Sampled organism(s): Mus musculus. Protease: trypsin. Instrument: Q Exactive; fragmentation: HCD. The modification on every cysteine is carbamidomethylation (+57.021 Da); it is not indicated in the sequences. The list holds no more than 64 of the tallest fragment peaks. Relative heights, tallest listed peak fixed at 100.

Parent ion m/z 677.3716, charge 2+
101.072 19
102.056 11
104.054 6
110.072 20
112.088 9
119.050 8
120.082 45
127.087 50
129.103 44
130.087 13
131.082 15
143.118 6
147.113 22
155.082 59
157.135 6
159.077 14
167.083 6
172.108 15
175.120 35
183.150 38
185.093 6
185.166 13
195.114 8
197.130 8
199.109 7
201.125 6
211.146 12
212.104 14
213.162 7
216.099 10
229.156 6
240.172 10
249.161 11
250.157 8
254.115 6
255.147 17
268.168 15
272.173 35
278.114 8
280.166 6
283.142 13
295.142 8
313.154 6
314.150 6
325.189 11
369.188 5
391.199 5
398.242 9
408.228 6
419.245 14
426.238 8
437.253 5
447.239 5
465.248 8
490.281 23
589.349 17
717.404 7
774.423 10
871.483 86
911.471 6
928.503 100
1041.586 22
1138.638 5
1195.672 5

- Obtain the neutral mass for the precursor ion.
  Applying (m/z − 1.00728) × 2 yields 1352.729 Da.

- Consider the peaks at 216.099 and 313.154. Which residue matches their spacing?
  Delta = 97.055; match: proline (P) (residue mass 97.053).

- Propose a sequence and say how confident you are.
  SAGPLGPGQVAFPR
Confidence in the match: high

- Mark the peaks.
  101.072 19 Q immonium
102.056 11 n/a
104.054 6 n/a
110.072 20 n/a
112.088 9 R-17 immonium
119.050 8 n/a
120.082 45 F immonium
127.087 50 internal GP-28
129.103 44 n/a
130.087 13 n/a
131.082 15 a2
143.118 6 n/a
147.113 22 n/a
155.082 59 internal GP
157.135 6 n/a
159.077 14 b2
167.083 6 n/a
172.108 15 n/a
175.120 35 y1
183.150 38 internal PL-28
185.093 6 n/a
185.166 13 n/a
195.114 8 n/a
197.130 8 n/a
199.109 7 n/a
201.125 6 n/a
211.146 12 internal PL
212.104 14 internal GPG
213.162 7 n/a
216.099 10 b3
229.156 6 n/a
240.172 10 n/a
249.161 11 n/a
250.157 8 n/a
254.115 6 n/a
255.147 17 y2-17
268.168 15 internal GPL
272.173 35 y2
278.114 8 n/a
280.166 6 n/a
283.142 13 internal PGQ
295.142 8 b4-18
313.154 6 b4
314.150 6 n/a
325.189 11 internal GPLG
369.188 5 n/a
391.199 5 n/a
398.242 9 a5
408.228 6 b5-18
419.245 14 y3
426.238 8 b5
437.253 5 n/a
447.239 5 n/a
465.248 8 b6-18
490.281 23 y4
589.349 17 y5
717.404 7 y6
774.423 10 y7
871.483 86 y8
911.471 6 y9-17
928.503 100 y9
1041.586 22 y10
1138.638 5 y11
1195.672 5 y12